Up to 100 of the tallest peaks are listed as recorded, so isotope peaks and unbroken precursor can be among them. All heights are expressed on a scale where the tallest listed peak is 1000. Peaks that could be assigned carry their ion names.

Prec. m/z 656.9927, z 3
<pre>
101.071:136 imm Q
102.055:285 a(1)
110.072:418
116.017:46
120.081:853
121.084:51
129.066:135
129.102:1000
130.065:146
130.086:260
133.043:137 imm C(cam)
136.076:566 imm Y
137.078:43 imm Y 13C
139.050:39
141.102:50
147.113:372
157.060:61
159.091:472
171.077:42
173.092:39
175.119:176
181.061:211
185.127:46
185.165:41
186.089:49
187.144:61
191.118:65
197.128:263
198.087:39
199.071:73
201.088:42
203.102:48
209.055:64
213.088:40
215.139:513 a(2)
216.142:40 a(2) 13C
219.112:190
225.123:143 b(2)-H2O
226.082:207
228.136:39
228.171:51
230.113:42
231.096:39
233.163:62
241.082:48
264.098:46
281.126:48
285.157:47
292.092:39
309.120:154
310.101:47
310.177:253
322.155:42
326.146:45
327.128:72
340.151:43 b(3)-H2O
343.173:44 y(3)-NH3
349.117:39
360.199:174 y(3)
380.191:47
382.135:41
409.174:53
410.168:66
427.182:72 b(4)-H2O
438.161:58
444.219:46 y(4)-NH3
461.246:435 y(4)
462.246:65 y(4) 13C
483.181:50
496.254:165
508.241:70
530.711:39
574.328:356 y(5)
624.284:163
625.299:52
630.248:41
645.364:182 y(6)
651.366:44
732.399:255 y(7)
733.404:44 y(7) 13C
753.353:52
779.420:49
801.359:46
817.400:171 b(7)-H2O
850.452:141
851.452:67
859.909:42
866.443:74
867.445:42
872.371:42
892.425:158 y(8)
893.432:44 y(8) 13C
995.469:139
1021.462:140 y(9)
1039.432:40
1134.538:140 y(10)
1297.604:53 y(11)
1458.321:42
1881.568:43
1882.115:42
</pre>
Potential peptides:
* EIDSVKYLEC[+57.0215]SALTQRG (prob. 0.99)
Mods: carbamidomethylation on C10
Elemental formula: C83H137N23O30S
Calculated monoisotopic mass: 1967.9622 Da
Precursor error: -3.0 ppm
Matched intensity: 34%
Cleavages seen: 9 of 16
From protein: Ras-related C3 botulinum toxin substrate 2 (RAC2, P15153)
Position in protein: 148-164
Organism: Homo sapiens
Neutral mass: 1967.956 Da
Order not shown by the fragments: E1-K6, Q15-G17

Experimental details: Sample organism: Homo sapiens. Sample details: material: peripheral blood mononuclear cells; treatment: untreated control; extract: cytoplasmic proteins; method: LC-MS/MS, Q Exactive. Fragmentation | HCD.